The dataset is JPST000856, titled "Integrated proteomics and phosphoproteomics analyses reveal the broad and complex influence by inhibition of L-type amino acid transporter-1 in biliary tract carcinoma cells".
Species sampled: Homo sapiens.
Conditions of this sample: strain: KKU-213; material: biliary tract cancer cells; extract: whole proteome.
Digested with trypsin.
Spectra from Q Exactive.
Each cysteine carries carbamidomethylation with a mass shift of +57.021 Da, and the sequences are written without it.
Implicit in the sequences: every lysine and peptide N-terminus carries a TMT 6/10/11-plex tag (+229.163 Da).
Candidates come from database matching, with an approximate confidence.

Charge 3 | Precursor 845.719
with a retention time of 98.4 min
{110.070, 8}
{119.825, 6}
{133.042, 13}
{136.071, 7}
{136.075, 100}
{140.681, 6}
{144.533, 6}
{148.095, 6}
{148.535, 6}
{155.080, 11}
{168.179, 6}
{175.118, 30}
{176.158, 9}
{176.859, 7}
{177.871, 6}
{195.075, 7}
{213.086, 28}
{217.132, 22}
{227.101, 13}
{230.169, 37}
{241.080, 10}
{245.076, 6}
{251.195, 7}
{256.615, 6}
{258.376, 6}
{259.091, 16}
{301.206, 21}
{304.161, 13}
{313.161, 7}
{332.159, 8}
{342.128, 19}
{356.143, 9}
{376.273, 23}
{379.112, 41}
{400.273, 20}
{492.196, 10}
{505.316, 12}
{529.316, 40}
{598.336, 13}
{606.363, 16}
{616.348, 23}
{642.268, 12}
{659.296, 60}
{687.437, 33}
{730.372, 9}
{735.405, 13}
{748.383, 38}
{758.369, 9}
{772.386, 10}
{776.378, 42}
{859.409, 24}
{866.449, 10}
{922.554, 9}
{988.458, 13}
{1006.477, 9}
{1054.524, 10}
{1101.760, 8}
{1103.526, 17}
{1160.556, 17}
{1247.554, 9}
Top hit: AVESCPDEEEGPFSLPEEER
Conf.: confident
Modified residues: only the fixed ones
Calculated mass: 2534.1322 Da
Matched intensity: 49%
Protein match: Rho guanine nucleotide exchange factor 18 (ARHGEF18, Q6ZSZ5)
Protein positions: 784-803
Taxon: Homo sapiens
Precursor neutral mass: 2534.135 Da
Residues whose order the peaks leave open: P6-D7, P16-E18
Annotated peaks: {"133.042": "imm. C(cam)", "175.118": "y1", "230.169": "intact tag", "301.206": "b1", "304.161": "y2", "332.159": "internal PFS", "342.128": "internal PDE", "356.143": "internal PEE", "400.273": "b2", "529.316": "b3", "598.336": "b4-H2O", "616.348": "b4", "642.268": "y5-NH3", "659.296": "y5", "748.383": "a5", "758.369": "b5-H2O", "772.386": "y6", "776.378": "b5", "859.409": "y7", "988.458": "b7", "1006.477": "y8", "1103.526": "y9", "1160.556": "y10"}